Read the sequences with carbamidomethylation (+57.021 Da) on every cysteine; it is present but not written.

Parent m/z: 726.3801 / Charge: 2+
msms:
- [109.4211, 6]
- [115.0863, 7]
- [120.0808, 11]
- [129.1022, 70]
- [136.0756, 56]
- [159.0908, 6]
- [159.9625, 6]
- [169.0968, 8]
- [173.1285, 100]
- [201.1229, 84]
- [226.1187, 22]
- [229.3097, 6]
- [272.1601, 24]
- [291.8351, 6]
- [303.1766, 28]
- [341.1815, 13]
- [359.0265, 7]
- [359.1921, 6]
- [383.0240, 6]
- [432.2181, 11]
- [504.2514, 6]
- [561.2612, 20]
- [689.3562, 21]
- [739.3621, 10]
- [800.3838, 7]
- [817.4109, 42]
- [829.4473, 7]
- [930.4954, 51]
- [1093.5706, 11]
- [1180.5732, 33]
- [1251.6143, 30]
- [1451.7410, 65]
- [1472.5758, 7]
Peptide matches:
1. SLASYLQKEEQR | 0.99
PTMs: none
Elemental formula: C62H102N18O22
Theoretical neutral mass: 1450.7416 Da
Error: +2.8 ppm
Explained intensity: 68%
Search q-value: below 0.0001
Observed mass: 1450.746 Da
Peaks accounted for:
136.0756  imm(Y)
173.1285  a2
201.1229  b2
272.1601  b3
303.1766  y2
341.1815  b4-H2O
359.1921  b4
432.2181  y3
561.2612  y4
689.3562  y5
800.3838  y6-NH3
817.4109  y6
930.4954  y7
1093.5706  y8
1451.7410  prec

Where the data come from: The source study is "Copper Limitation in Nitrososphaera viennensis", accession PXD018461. This one is from Nitrososphaera viennensis EN76. The study examines how the soil ammonia-oxidizing archaeon Nitrososphaera viennensis responds to copper limitation induced by the chelator TETA. Transcriptomics compared copper-limited and copper-replete cultures. Proteomics covered only two copper-limited cultures harvested on day 13, with no control proteomes. The sample: strain: EN76; material: cells; treatment: copper limitation (TETA chelator); time: 13 days; extract: TRIzol protein extract. The protein sample was treated with trypsin for digestion. Mass spectrometer: Q Exactive Plus. Where isotope peaks gave a fragment's charge, it was converted to its singly charged m/z.